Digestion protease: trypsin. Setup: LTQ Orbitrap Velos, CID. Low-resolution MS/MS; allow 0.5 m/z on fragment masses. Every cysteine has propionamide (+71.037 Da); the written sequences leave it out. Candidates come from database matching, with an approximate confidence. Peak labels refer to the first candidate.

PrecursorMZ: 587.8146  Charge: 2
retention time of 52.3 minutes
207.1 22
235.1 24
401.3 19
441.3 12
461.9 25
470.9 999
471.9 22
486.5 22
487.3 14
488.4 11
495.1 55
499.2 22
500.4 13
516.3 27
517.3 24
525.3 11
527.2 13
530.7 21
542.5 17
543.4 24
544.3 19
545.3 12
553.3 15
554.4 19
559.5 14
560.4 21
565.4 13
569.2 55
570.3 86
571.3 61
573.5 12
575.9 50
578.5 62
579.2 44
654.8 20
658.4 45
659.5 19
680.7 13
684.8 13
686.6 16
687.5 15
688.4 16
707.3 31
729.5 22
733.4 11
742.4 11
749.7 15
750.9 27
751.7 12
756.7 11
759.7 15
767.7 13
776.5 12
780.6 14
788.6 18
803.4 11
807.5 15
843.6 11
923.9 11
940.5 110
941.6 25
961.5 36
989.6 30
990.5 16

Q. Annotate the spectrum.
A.
- 470.9: y9++
- 940.5: y9+
- 570.3: b6-H2O+
- 658.4: y6+
- 516.3: y4+
- 941.6: y9+ 13C
- 235.1: b2+
- 729.5: y7+
- 207.1: a2+
- 560.4: a6+
- 659.5: y6+ 13C

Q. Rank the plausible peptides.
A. SFPNAAADLLR 99%

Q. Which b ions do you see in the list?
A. b2.

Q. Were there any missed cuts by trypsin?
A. Missed sites: 0.

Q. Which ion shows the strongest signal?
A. At m/z 470.9 the ion is y9++, which denotes the last 9 residues (PNAAADLLR), charge 2+.